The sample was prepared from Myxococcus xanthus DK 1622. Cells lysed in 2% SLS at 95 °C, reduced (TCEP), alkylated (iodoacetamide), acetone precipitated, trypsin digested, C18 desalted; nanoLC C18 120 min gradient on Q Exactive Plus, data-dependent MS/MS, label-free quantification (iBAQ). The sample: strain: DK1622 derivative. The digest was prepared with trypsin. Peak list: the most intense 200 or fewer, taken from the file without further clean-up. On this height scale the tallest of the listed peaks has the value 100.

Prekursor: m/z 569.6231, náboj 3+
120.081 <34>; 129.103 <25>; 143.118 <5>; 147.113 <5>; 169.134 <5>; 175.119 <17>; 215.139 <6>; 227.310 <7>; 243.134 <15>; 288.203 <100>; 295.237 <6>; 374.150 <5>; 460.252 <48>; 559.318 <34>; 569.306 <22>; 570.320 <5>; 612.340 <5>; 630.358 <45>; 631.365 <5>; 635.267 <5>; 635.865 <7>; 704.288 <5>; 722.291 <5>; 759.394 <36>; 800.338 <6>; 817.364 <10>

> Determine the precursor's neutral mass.
The expression (m/z − 1.00728) × 3 evaluates to 1705.847 Da.

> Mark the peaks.
175.119 is y(1) +R | 288.203 is y(2) +L | 460.252 is y(4) +GD | 559.318 is y(5) +V | 630.358 is y(6) +A | 759.394 is y(7) +E | 374.150 is b(3) +NMQ | 635.267 is b(5) +NF | 722.291 is b(6) +S | 612.340 is y(6)-H2O | 704.288 is b(6)-H2O | 817.364 is b(7)-H2O | 215.139 is internal LE-CO | 243.134 is internal LE | 120.081 is imm F | 631.365 is y(6) isotope

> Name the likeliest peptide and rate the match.
NMQNFSLLEAVGDLR, near certain, 99%

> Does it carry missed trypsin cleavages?
It has none.

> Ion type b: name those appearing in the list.
b3, b5 and b6.

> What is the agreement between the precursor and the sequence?
The theoretical value, m/z 569.6225, yields a relative error of +1.0 ppm.

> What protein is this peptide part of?
Phospho-2-dehydro-3-deoxyheptonate aldolase (aroF, Q1CZH7), residues 187 to 201.